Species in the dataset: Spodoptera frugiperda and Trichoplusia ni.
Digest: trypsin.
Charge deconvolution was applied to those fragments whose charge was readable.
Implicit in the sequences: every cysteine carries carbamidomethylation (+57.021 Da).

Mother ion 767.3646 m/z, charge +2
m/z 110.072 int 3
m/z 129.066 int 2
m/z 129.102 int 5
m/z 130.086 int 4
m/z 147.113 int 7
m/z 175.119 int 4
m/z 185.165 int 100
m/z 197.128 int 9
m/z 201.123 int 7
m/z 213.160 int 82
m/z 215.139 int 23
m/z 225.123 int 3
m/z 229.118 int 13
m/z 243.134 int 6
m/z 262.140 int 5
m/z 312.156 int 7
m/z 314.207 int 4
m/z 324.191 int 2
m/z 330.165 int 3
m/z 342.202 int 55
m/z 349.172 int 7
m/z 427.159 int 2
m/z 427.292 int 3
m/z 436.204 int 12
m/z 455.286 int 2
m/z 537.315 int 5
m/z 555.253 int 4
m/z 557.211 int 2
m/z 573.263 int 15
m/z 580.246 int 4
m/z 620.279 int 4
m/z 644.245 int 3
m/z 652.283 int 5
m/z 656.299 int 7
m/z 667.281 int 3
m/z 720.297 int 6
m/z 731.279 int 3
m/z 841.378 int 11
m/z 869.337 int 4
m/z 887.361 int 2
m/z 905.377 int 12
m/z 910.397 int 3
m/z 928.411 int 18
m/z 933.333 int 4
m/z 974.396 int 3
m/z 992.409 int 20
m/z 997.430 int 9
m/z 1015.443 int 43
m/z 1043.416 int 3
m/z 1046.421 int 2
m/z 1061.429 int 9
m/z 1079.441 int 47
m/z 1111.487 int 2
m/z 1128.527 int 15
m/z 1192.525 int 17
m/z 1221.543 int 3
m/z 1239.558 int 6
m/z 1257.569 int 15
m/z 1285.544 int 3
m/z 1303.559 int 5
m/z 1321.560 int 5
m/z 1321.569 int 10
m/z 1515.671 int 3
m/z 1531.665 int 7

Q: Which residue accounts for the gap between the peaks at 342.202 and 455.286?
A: The gap equals 113.084 and corresponds to leucine or isoleucine (L/I), which has a residue mass of 113.084.

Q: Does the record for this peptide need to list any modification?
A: Yes, modified as follows: oxidation on M9.

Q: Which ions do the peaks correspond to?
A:
y1 +K	147.11
y2 +D	262.14
y3 +S	349.17
y4 +S	436.20
y5 +H	573.26
y6 +M(+15.99)	720.30
y8 +GQ	905.38
y9 +S	992.41
y10 +S	1079.44
y11 +I	1192.53
y12 +E	1321.57
b2 +LV	213.16
b3 +E	342.20
b4 +I	455.29
y1-H2O	129.10
y1-NH3	130.09
y5-H2O	555.25
y6-CH4SO	656.30
y8-CH4SO	841.38
y8-H2O	887.36
y9-CH4SO	928.41
y9-H2O	974.40
y10-CH4SO	1015.44
y10-H2O	1061.43
y11-CH4SO	1128.53
y12-CH4SO	1257.57
y12-H2O	1303.56
y12-H2O++	652.28
b3-H2O	324.19
a2	185.17
a3	314.21
a4	427.29
IS internal	201.12
EI-CO internal	215.14
EI-H2O internal	225.12
VE internal	229.12
EI internal	243.13
EIS-H2O internal	312.16
EIS internal	330.17
HSSD internal	427.16
immonium H	110.07

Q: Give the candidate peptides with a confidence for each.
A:
- LVEISSGQM(+15.99)HSSDK (confidence 99%)